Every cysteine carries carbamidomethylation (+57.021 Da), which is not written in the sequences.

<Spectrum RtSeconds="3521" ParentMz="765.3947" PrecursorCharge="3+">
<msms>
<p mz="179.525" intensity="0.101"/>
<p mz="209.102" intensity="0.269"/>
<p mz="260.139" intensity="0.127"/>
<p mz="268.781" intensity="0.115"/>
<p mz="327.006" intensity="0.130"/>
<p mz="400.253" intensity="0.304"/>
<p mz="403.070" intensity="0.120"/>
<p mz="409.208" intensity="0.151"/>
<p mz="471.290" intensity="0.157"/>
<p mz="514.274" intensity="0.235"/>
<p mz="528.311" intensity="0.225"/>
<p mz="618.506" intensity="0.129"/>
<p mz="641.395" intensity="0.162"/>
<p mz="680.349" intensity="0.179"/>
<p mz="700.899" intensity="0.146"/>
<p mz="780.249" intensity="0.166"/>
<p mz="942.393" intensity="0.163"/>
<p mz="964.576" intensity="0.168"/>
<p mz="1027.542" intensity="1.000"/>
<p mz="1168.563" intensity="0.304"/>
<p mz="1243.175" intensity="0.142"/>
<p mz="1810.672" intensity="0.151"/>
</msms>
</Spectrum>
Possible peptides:
1. AHLDMTESGLLVPIHWATFR, 90%
Formula: C105H160N28O28S
Calculated monoisotopic mass: 2293.1678 Da
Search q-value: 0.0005
Taxon: Mycolicibacterium smegmatis
Stretches of unproven order: A1-H2, L3-G9, P13-I14, W16-R20
Identified fragments: y5 = 680.349 | y6(2+) = 409.208 | y8 = 1027.542 | y8(2+) = 514.274 | b2 = 209.102 | b9 = 942.393 | b11 = 1168.563
Another precursor seems to contribute: VLTYAEVILGAPVGK (2+, m/z 765.45): y4 = 400.253 | y5 = 471.290 | y6 = 528.311 | y7 = 641.395

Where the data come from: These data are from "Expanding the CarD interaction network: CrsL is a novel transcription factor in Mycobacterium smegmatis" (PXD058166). The sample derives from Mycolicibacterium smegmatis. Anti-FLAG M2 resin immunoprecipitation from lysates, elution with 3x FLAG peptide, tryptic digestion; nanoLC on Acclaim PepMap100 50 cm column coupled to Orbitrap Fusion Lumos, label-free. Sample conditions: material: cells; genotype: CarD-FLAG; treatment: anhydrotetracycline induction; dose: 1 ng/mL anhydrotetracycline; time: stationary phase (24 h); medium: Middlebrook 7H9 with 0.2% glycerol and 0.05% Tween 80; extract: anti-FLAG immunoprecipitation eluate. Proteins were proteolysed with trypsin. Peptides were fragmented with HCD and the spectra were recorded on Orbitrap Fusion Lumos.